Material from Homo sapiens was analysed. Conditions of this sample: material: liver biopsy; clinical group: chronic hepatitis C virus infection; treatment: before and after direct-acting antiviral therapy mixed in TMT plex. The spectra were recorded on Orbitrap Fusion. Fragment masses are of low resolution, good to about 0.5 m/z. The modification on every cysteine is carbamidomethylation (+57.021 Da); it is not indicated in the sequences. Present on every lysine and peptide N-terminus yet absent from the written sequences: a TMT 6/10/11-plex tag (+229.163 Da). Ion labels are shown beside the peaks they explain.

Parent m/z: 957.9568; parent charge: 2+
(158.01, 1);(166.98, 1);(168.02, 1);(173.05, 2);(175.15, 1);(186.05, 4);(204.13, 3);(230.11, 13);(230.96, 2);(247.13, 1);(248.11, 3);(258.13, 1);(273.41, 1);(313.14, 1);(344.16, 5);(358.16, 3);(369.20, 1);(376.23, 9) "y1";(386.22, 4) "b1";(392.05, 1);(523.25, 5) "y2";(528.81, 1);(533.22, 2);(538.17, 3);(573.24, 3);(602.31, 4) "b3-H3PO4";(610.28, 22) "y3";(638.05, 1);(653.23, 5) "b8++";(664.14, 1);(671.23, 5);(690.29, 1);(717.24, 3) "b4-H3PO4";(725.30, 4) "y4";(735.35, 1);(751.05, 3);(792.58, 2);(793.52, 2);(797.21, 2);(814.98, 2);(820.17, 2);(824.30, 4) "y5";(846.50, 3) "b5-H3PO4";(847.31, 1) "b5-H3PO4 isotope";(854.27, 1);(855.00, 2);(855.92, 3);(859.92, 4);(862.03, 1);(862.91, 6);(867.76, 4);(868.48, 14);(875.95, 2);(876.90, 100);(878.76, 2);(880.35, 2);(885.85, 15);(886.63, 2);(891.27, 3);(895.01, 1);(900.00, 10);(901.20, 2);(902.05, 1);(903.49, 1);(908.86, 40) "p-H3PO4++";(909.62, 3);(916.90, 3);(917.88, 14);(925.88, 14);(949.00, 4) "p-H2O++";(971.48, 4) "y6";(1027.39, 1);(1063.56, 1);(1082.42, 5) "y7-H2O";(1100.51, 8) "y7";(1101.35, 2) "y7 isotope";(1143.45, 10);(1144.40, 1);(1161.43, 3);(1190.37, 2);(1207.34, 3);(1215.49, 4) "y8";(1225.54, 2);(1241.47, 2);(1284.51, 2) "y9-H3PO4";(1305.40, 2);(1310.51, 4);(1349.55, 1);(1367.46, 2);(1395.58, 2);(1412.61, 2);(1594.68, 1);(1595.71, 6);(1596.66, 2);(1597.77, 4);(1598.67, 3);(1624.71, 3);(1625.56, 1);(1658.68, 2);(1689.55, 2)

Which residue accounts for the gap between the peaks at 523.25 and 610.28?
Gap: 87.03 | Match: serine (S) | Residue mass: 87.03

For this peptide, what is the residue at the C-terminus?
The residue is lysine (K).

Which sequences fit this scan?
- RM[Oxidation]S[Phospho]DEFVDSFK (prob. 99%)

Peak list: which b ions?
b1 and b8.

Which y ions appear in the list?
y1, y2, y3, y4, y5, y6, y7 and y8.